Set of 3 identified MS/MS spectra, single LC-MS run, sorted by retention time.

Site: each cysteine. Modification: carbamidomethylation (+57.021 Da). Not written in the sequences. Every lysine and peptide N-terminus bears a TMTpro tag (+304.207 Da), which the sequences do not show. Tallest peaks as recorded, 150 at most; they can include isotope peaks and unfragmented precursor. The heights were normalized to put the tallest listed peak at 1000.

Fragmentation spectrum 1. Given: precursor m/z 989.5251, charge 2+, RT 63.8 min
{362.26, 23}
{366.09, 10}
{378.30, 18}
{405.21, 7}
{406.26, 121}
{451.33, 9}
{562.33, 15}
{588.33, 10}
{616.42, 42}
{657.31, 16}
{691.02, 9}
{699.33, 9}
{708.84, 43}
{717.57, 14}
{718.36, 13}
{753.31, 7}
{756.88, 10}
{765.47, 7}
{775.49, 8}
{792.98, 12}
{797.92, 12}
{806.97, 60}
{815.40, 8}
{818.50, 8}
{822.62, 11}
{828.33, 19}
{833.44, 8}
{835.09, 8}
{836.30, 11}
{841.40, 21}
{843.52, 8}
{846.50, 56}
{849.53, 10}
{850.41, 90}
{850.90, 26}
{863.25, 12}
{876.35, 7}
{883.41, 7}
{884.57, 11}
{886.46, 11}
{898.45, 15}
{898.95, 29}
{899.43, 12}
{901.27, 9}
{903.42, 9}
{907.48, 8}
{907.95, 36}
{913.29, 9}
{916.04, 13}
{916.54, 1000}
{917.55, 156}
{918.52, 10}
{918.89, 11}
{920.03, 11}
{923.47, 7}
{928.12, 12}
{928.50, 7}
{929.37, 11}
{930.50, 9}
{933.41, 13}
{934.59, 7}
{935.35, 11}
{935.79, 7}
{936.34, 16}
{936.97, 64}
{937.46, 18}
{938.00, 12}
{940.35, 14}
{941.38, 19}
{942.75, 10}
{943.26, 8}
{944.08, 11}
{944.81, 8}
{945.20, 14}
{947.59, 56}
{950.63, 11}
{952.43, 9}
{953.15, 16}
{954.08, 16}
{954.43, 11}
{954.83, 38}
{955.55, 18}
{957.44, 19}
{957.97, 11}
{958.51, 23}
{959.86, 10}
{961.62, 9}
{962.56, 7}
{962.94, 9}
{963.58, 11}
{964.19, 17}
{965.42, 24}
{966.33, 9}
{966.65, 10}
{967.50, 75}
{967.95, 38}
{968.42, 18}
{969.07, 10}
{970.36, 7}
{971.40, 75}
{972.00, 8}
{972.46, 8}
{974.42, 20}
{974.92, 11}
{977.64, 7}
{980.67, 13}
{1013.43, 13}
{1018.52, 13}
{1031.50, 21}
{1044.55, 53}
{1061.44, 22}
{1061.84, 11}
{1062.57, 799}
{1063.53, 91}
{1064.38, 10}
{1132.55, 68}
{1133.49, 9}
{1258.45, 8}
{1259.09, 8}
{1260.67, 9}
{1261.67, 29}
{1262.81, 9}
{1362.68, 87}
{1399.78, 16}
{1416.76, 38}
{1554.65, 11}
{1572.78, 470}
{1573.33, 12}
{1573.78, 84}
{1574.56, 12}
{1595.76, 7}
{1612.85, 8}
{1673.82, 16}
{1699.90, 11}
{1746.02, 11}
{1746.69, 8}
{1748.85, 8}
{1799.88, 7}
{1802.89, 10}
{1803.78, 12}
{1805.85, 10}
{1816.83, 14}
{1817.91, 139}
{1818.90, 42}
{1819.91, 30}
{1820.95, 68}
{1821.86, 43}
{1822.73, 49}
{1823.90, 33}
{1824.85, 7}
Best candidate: TPITETDPTRPVSPY (prob. 0.99)
Ions assigned: 406.26 b1 | 616.42 b3 | 806.97 b12²⁺ | 846.50 b5 | 850.41 b13²⁺ | 898.95 b14²⁺ | 916.54 y8 | 917.55 y8 M+1 | 947.59 b6 | 1031.50 y9 | 1044.55 b7-H2O | 1062.57 b7 | 1063.53 b7 M+1 | 1132.55 y10 | 1133.49 y10 M+1 | 1261.67 y11 | 1262.81 y11 M+1 | 1362.68 y12 | 1416.76 b10 | 1572.78 y14

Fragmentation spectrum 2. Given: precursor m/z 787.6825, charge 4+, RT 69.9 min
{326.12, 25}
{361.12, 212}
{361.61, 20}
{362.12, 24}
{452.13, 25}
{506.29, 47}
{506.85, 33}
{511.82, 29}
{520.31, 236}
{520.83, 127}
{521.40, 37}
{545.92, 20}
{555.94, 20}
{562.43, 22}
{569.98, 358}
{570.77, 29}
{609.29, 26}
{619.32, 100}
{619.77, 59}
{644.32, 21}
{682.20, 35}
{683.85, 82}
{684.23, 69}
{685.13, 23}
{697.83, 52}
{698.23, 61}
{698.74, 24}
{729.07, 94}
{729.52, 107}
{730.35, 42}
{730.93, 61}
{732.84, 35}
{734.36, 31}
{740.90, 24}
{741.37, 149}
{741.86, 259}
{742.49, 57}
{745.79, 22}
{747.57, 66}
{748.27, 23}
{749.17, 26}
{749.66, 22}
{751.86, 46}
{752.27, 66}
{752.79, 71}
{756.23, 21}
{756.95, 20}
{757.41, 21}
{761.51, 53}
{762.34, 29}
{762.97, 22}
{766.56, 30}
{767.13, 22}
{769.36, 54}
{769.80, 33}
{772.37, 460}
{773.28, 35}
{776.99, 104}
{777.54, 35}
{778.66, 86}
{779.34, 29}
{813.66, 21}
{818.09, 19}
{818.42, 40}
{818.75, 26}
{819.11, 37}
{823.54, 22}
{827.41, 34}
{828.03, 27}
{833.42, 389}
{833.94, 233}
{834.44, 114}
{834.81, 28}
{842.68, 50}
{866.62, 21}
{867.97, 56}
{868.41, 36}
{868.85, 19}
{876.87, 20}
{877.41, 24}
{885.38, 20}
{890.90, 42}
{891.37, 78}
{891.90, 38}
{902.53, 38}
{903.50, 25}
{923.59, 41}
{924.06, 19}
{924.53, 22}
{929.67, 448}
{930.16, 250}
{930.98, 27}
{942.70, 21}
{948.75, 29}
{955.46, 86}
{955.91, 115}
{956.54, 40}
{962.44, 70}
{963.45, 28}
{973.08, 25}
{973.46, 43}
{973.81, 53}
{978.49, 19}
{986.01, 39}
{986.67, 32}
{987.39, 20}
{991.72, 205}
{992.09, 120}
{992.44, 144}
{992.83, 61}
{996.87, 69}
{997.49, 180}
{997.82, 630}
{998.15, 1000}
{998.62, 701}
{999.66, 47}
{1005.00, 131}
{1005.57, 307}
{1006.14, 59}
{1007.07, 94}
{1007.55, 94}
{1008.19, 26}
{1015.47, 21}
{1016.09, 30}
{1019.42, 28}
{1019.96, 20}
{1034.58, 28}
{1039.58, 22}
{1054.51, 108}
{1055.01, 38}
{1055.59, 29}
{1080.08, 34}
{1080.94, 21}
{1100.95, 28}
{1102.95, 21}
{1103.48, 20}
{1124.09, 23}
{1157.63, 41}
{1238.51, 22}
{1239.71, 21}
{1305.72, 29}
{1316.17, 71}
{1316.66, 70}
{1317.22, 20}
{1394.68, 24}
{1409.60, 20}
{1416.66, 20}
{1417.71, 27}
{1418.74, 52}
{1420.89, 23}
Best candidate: ARELGAHVVEDATVKEPLFDGER selected as M+1 (prob. 0.99)
Ions assigned: 361.12 y3 | 520.31 b7²⁺ | 569.98 b8²⁺ | 619.32 b9²⁺ | 683.85 b10²⁺ | 729.52 b15³⁺ | 741.86 b11²⁺ | 772.37 b16³⁺ | 776.99 b12²⁺ | 833.42 y7 | 833.94 y12²⁺ | 902.53 b6 | 903.50 b6 M+1 | 929.67 b20³⁺ | 955.91 y14²⁺ | 962.44 y8 | 963.45 y8 M+1 | 991.72 b22³⁺ | 1005.00 y15²⁺ | 1039.58 b7 | 1054.51 y16²⁺ | 1394.68 y9

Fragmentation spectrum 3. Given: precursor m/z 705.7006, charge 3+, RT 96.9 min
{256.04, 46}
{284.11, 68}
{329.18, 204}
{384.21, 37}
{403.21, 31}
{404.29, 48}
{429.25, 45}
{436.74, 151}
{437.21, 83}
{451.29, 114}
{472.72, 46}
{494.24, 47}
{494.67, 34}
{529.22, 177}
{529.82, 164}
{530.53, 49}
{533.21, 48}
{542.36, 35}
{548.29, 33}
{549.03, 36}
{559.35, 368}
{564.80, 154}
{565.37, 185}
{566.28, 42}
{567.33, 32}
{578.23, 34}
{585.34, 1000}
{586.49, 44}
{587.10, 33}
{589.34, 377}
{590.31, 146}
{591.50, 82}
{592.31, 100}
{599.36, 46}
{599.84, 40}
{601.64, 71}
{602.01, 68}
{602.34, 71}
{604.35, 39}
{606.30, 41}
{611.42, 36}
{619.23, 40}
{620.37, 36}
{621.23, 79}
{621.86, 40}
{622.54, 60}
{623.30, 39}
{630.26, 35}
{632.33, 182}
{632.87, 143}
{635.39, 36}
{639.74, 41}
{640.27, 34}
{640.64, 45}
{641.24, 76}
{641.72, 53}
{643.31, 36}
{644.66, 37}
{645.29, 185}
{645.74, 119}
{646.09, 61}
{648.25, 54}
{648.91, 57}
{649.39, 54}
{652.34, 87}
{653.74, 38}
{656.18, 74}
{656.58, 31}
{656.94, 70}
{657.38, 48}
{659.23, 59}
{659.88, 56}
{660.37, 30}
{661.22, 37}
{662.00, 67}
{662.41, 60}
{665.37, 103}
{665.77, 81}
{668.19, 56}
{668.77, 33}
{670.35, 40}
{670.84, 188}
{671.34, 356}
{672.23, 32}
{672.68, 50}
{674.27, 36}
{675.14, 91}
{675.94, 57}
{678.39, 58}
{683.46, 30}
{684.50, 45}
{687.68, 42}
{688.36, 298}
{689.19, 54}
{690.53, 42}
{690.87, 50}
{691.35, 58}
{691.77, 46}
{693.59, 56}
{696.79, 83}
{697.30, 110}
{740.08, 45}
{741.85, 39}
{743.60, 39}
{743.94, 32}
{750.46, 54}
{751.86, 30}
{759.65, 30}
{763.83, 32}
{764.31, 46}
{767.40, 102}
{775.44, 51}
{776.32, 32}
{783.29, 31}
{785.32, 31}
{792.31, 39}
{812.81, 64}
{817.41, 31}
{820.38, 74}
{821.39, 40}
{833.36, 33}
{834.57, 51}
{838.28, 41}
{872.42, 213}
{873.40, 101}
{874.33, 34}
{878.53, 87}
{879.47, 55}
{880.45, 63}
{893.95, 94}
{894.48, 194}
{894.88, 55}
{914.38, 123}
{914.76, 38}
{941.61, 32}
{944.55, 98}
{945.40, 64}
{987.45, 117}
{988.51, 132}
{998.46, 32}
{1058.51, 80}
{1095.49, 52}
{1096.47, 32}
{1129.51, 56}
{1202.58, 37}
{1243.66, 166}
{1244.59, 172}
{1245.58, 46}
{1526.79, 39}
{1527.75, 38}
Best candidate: VFTYELADPWPYPGR (prob. 0.90)
Ions assigned: 329.18 y3 | 404.29 b1 | 436.74 y7²⁺ | 494.24 y8²⁺ | 529.82 y9²⁺ | 564.80 b7²⁺ | 589.34 y5 | 590.31 y5 M+1 | 652.34 b3 | 671.34 b9²⁺ | 775.44 y6 | 776.32 y6 M+1 | 872.42 y7 | 873.40 y7 M+1 | 893.95 b12²⁺ | 944.55 b5 | 945.40 b5 M+1 | 987.45 y8 | 1058.51 y9 | 1243.66 b8 | 1526.79 b10 | 1527.75 b10 M+1

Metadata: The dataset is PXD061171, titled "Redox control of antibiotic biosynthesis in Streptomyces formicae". Source organism: Streptomyces formicae. Protease for the digest: trypsin. Note that the data were acquired on Orbitrap Eclipse with CID fragmentation. Fragment masses are of low resolution, good to about 0.5 m/z.